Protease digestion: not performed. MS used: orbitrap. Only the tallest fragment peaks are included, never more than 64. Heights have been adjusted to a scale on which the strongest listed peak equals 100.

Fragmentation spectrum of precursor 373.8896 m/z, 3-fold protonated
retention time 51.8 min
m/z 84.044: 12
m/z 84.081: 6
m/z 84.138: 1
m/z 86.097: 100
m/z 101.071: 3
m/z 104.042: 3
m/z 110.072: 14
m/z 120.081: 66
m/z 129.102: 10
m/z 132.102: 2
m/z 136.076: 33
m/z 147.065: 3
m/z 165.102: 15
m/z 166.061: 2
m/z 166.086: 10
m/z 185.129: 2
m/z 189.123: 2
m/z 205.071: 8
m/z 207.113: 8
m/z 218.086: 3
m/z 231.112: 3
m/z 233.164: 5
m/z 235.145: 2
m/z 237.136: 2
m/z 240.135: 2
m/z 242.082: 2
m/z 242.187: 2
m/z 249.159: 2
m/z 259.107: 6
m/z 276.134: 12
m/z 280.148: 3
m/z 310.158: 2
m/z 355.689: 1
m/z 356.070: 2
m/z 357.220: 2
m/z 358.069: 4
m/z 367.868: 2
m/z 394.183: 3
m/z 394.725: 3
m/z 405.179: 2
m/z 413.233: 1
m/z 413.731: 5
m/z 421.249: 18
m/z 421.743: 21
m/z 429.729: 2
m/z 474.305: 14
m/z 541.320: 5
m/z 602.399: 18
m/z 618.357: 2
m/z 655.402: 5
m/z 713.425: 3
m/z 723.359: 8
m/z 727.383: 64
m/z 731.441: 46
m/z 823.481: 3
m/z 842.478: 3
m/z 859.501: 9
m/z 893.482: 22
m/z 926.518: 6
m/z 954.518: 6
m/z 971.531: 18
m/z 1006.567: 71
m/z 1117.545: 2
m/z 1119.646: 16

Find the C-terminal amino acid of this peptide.
That is leucine or isoleucine (L/I).

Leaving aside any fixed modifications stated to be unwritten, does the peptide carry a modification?
No, there is none to report.

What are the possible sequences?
{"IFQEKVRSI": 0.99}

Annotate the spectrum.
84.044 imm. E-H2O, 84.081 imm. K-NH3, 86.097 imm. L/I, 101.071 imm. Q, 120.081 imm. F, 132.102 y1, 233.164 a2, 276.134 internal-FQ, 405.179 internal-FQE, 421.249 y7-H2O++, 421.743 y7-NH3++, 474.305 y4, 602.399 y5, 713.425 y6-H2O, 731.441 y6, 842.478 y7-NH3, 859.501 y7, 971.531 b8-NH3, 1006.567 y8, 1119.646 precursor

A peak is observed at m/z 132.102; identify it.
m/z 132.102 is labelled y1, which refers to the last residue (I), charge 1+.

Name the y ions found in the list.
y1, y4, y5, y6, y7 and y8.

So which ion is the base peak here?
The peak at m/z 86.097 belongs to imm. L/I, i.e. the immonium ion of leucine or isoleucine.

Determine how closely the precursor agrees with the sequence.
The calculated m/z comes out at 373.8889, for an error of +1.9 ppm.